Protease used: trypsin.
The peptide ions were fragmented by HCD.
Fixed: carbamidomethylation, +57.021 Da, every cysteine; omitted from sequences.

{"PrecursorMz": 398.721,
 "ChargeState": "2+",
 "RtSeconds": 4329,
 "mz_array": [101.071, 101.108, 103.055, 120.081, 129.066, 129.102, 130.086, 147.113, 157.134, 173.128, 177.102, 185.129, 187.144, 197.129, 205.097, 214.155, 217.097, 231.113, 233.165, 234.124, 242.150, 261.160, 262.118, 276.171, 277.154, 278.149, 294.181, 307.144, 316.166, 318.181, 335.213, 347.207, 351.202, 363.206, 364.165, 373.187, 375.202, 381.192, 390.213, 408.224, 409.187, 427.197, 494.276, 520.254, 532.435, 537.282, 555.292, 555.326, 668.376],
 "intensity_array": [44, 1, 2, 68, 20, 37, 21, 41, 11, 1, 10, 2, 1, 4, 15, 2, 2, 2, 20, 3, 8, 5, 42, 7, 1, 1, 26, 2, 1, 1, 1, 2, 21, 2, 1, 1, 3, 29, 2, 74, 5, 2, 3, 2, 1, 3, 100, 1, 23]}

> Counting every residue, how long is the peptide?
The peptide has 8 residues.

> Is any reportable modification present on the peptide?
No, none.

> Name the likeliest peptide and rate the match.
GAIFGGFK
Assignment confidence: high

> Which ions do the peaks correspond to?
y1 at 147.113, y2 at 294.181, y3 at 351.202, y4 at 408.224, y5 at 555.292, y5^2+ at 278.149, y6 at 668.376, b2 at 129.066, b3 at 242.150, y1-18 at 129.102, y1-17 at 130.086, y2-18 at 276.171, y2-17 at 277.154, y4-18 at 390.213, a2 at 101.071, a3 at 214.155, int AI-28 at 157.134, int FG-28 at 177.102, int AI at 185.129, int FG at 205.097, int IF-28 at 233.165, int IF at 261.160, int FGG at 262.118, int IFG at 318.181, int IFGG at 375.202, int FGGF at 409.187, immonium K at 101.108, immonium F at 120.081

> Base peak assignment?
m/z 555.292 is identified as y5, representing the last 5 residues (FGGFK), charge 1+.

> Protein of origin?
Alcohol dehydrogenase 1 (Adh1, P00329), residues 317 to 324.